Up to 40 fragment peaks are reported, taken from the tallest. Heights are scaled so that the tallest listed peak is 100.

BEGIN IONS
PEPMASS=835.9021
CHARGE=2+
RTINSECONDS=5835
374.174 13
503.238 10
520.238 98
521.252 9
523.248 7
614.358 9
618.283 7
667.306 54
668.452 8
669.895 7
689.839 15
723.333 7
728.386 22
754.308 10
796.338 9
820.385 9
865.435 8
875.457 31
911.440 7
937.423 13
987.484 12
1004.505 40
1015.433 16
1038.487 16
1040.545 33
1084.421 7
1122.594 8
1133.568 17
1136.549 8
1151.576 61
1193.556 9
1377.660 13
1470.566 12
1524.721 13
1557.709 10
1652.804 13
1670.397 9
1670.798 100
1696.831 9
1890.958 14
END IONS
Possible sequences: {"LTGKDVNFEFPEFQ": "almost certain"}
Formula: C78H111N17O24 | Theoretical neutral mass: 1669.7988 Da | Matched intensity: 63% | Cleavages seen: 8 of 13 | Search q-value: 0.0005 | Protein's organism: Homo sapiens | Observed mass: 1669.790 Da | Specificity: one end was not made by the enzyme | Stretches of unproven order: T2-V6, P11-E12
What each peak is:
520.238	y4
614.358	b6
667.306	y5
728.386	b7
796.338	y6
875.457	b8
987.484	b9-17
1004.505	b9
1133.568	b10-18
1151.576	b10
1377.660	b12
1524.721	b13
1557.709	y13
1670.798	precursor

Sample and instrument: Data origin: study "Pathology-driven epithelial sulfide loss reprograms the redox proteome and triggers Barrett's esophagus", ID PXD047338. Species: Homo sapiens. Sample conditions: material: esophageal biopsy. Proteins were digested with trypsin. Source instrument: timsTOF Pro 2.